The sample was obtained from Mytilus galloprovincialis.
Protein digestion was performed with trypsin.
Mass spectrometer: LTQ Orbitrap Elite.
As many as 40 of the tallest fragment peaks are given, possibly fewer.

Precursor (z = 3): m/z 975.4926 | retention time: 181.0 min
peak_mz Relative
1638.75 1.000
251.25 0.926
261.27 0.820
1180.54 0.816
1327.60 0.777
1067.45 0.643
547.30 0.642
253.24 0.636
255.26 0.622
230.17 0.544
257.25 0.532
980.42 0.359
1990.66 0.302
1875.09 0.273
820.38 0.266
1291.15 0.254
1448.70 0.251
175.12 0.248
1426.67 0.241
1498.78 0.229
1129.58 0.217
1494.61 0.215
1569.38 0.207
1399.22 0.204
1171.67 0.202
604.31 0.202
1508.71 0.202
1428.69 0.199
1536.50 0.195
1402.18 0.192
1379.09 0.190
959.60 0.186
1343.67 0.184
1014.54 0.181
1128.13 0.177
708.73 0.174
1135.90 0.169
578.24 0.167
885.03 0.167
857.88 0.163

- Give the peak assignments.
  175.12  y1 +R
547.30  y4 +WSV
820.38  y7 +SAD
980.42  y8 +C[+57.0215]
1067.45  y9 +S
1180.54  y10 +L
1327.60  y11 +F
1426.67  y12 +V
1638.75  y14 +PD
959.60  b4
1171.67  b6 +PD
1498.78  b9 +DPD
230.17  tag ion

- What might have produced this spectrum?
  [+229.1629]-VK[+229.1629]WSPDDPDVFLSC[+57.0215]SADWSVR, firm, 99%

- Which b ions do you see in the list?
  b4, b6 and b9.

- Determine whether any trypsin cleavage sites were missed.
  1 altogether: after K2.

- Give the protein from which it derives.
  Dynein axonemal intermediate chain 4 (MGAL_10B011448, A0A8B6H5P5), residues 657 to 677 (other genes whose proteins hold it: 2).

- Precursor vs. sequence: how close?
  The theoretical value, m/z 975.4933, yields a relative error of -0.7 ppm.